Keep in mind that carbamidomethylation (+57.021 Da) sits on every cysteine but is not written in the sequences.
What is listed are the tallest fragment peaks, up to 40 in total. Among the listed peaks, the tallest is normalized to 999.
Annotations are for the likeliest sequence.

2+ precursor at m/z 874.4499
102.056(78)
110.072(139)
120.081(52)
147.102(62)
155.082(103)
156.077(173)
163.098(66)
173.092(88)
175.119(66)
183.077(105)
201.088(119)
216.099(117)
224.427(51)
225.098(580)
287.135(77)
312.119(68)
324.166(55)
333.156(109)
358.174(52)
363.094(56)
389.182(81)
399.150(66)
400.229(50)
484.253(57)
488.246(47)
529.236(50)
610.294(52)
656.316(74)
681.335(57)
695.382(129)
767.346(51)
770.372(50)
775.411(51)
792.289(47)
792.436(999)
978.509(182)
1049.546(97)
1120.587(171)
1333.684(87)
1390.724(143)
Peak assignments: 175.119 (y1+); 216.099 (b3+); 287.135 (b4+); 358.174 (b5+); 400.229 (y3+); 484.253 (y4-NH3+); 529.236 (b8+); 610.294 (b9-H2O+); 681.335 (b10-H2O+); 695.382 (y6+); 770.372 (b11+); 775.411 (y7-NH3+); 792.436 (y7+); 978.509 (y8+); 1049.546 (y9+); 1120.587 (y10+); 1333.684 (y13+); 1390.724 (y14+)
Matches:
  SGAAAGGGVAAWPPPTPQR (very high)
Modifications: none; Formula: C77H118N24O23; Calculated mass: 1746.8802 Da; Mass error: +2.9 ppm; Share of listed intensity explained: 52%; Bond coverage: 12 of 18; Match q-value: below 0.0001; Species: Chlamydomonas reinhardtii; Measured neutral mass: 1746.885 Da

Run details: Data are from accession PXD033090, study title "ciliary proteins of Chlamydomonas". Sampled organism(s): Chlamydomonas reinhardtii. Sample details: strain: 21gr (CC-1690, mt+); genotype: wild type; material: cilia. Protease: trypsin. Measured on Q Exactive HF (HCD).